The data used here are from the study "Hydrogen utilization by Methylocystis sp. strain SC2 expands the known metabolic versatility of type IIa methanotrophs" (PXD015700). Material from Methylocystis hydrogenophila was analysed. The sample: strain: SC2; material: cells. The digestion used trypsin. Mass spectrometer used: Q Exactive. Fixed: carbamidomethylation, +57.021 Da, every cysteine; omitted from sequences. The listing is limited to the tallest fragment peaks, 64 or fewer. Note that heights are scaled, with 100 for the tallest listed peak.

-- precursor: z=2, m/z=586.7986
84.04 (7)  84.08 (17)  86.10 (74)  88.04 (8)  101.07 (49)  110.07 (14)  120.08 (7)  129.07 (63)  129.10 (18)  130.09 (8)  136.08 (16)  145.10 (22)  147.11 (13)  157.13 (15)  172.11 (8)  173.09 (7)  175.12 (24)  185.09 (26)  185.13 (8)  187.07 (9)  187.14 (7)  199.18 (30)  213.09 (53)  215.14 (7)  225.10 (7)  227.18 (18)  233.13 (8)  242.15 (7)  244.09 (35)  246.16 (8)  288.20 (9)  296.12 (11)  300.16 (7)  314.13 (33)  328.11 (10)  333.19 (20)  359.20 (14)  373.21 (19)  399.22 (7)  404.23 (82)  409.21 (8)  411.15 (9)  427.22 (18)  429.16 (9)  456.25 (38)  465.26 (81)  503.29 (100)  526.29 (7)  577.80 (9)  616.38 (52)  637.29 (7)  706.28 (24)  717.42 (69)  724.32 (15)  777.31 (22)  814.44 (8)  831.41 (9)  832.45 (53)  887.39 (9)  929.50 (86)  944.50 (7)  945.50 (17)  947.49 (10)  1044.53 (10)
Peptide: GADPDTLVASAR [high]
Mods: none
Theoretical neutral mass: 1171.5833 Da
Neutral mass: 1171.583 Da
Order not shown by the fragments: G1-A2
Identified fragments: {"immonium L/I": 86.10, "immonium D": 88.04, "a2": 101.07, "b2": 129.07, "y1": 175.12, "int DP-28": 185.09, "int AD": 187.07, "int TL-28": 187.14, "int DP": 213.09, "int TL": 215.14, "b3": 244.09, "y2": 246.16, "int PDT-18": 296.12, "int PDT": 314.13, "int DPD": 328.11, "y3": 333.19, "y4": 404.23, "int PDTL": 427.22, "int DPDT": 429.16, "y9-18^2": 456.25, "y9^2": 465.26, "y5": 503.29, "int PDTLV": 526.29, "prec-18^2": 577.80, "y6": 616.38, "y7": 717.42, "y8-18": 814.44, "y8": 832.45, "y9": 929.50, "y10": 1044.53}